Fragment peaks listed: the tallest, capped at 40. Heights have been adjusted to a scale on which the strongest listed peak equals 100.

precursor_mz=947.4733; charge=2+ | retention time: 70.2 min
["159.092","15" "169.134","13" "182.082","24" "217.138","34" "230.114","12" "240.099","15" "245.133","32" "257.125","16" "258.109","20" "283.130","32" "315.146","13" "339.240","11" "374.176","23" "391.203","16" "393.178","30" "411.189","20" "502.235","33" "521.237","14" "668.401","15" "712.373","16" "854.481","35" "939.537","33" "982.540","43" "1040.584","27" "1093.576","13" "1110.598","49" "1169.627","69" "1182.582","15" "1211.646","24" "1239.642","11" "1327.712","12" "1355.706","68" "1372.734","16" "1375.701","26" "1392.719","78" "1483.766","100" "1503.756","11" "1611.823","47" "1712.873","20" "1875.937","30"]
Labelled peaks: b12 = 1483.766; y11 = 1392.719; b10 = 1169.627; b11 = 1355.706; b13 = 1611.823; a2 = 217.138; b8 = 939.537; b4 = 502.235; b2 = 245.133; y2 = 283.130; y3-H2O = 393.178; b9 = 1040.584; y11-NH3 = 1375.701; y1 = 182.082; b3 = 374.176; y3 = 411.189; b14 = 1712.873; int EQ = 258.109; int QQ = 257.125; b6 = 712.373; int EQ-H2O = 240.099; y9 = 1182.582; int PIKVTE = 668.401; W immonium = 159.092; y4-H2O = 521.237; int WQ = 315.146; a11 = 1327.712; int QT = 230.114; y12-NH3 = 1503.756; int PIK = 339.240
Peptide candidates:
- LMEQPIKVTEWQQTY (prob. 99%)
PTMs: none; Molecular formula: C86H132N20O26S; Calculated monoisotopic mass: 1892.9342 Da; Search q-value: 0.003; From protein: Junction plakoglobin (JUP, P14923); Residues: 6-20; Protein's organism: Homo sapiens; Order not fixed by the main ion series: L1-M2, P5-I6, K7-V8

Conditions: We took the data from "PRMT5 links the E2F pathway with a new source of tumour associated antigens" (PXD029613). Sample organism: Homo sapiens. Recorded for this sample: strain: HCT116; material: colon cancer cells. The peptides were not produced by a protease digestion step. The peptides were measured on Orbitrap Fusion Lumos.